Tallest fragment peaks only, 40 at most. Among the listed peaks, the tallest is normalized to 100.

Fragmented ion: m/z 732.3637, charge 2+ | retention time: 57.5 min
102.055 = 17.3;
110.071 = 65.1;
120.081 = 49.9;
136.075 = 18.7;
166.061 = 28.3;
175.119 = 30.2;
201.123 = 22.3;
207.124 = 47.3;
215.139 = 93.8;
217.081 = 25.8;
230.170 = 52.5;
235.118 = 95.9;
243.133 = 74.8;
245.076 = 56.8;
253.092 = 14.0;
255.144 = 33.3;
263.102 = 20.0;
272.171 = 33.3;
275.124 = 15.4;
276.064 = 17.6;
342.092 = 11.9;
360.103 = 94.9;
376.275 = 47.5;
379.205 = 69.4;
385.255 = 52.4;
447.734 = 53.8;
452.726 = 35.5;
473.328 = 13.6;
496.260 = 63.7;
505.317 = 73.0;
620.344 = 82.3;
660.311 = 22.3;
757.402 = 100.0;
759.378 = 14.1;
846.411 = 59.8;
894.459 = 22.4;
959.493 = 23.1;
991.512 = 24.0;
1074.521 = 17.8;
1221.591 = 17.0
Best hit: LEFDISVC[+57.0215]DLPR
Probability correct: 99%
Formula: C64H102N16O21S | Calculated mass: 1462.7126 Da | Cleavages seen: 9 of 11 | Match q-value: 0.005
Peak assignments: 102.055 = imm(E); 120.081 = imm(F); 175.119 = y1+; 215.139 = a2+; 243.133 = b2+; 255.144 = y2-NH3+; 272.171 = y2+; 385.255 = y3+; 660.311 = y5+; 759.378 = y6+; 846.411 = y7+; 959.493 = y8+; 1074.521 = y9+; 1221.591 = y10+

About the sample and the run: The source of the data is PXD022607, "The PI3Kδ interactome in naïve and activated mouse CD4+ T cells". The origin of the sample is Mus musculus. Experimental condition: material: CD4+ T cell blasts; extract: streptavidin affinity purification; mixed: p110δ-AviTag vs control pull-down, unstimulated vs TCR-stimulated. The digesting enzyme was trypsin. Instrument: Q Exactive Plus, HCD.